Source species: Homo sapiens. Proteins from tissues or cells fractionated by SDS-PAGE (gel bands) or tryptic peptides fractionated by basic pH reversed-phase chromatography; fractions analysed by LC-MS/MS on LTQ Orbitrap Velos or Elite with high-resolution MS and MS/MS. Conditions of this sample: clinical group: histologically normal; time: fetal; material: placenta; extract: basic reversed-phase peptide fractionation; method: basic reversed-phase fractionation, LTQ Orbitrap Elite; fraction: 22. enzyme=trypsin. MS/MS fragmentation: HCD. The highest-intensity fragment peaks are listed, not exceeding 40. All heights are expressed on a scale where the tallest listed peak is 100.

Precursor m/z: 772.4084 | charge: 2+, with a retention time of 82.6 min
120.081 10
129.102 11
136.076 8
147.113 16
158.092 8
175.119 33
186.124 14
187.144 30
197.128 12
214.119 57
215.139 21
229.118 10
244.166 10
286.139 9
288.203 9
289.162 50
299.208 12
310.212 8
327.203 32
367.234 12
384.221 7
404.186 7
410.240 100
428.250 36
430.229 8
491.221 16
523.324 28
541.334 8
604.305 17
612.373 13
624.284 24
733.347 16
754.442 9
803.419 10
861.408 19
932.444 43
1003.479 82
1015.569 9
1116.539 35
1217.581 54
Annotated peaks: [(175.119, "y1"), (289.162, "y2"), (404.186, "y3"), (491.221, "y4"), (604.305, "y5"), (733.347, "y6"), (861.408, "y7"), (932.444, "y8"), (1003.479, "y9"), (214.119, "b2"), (327.203, "b3"), (428.250, "b4"), (541.334, "b5"), (612.373, "b6"), (158.092, "y1-NH3"), (410.240, "b4-H2O"), (523.324, "b5-H2O"), (186.124, "a2"), (299.208, "a3"), (187.144, "int IT-CO"), (197.128, "int IT-H2O"), (215.139, "int IT"), (384.221, "int IAAQ")]
Possible sequences:
  [Carbamyl]-GLITIAAQELSDNR (0.99)
PTMs: carbamylation on the N-terminus
Calculated mass: 1542.8002 Da
Explained intensity: 72%
From protein: Copine-2 (CPNE2, Q96FN4)